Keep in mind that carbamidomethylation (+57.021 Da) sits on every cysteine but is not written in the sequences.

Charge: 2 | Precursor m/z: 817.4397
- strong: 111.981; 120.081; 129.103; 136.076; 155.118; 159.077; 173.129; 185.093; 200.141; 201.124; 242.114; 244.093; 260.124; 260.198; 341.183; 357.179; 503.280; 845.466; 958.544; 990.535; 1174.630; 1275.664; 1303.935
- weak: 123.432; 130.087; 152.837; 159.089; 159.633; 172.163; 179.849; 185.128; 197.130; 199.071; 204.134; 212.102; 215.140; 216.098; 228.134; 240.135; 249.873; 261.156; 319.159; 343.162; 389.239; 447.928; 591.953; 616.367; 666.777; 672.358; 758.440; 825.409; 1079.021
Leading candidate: TGTVTTDISAAINELK (prob. 99%)
Mods: none
Calculated mass: 1632.8570 Da
Explained intensity: 64%
Cleavages seen: 11 of 15
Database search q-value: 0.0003
Order not shown by the fragments: T1-G2, T6-D7, L15-K16
Peak labels:
m/z 129.103: y1-H2O
m/z 130.087: y1-NH3
m/z 159.077: b2
m/z 173.129: internal TV-CO
m/z 185.128: internal AI
m/z 200.141: internal IN-CO
m/z 201.124: internal TV
m/z 216.098: internal NE-CO
m/z 228.134: internal IN
m/z 242.114: b3-H2O
m/z 244.093: internal NE
m/z 260.124: b3
m/z 260.198: y2
m/z 341.183: b4-H2O
m/z 357.179: internal INE
m/z 389.239: y3
m/z 503.280: y4
m/z 616.367: y5
m/z 758.440: y7
m/z 845.466: y8
m/z 958.544: y9
m/z 1174.630: y11
m/z 1275.664: y12

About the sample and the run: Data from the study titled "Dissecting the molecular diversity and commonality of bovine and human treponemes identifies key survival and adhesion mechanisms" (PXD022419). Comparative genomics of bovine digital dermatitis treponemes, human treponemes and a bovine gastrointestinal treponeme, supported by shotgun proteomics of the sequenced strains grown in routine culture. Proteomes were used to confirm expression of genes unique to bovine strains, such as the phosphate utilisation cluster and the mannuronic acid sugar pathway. Experimental condition: organism: Treponema pedis; material: cell pellet. Digestion protease: trypsin. Acquisition was done on Q Exactive.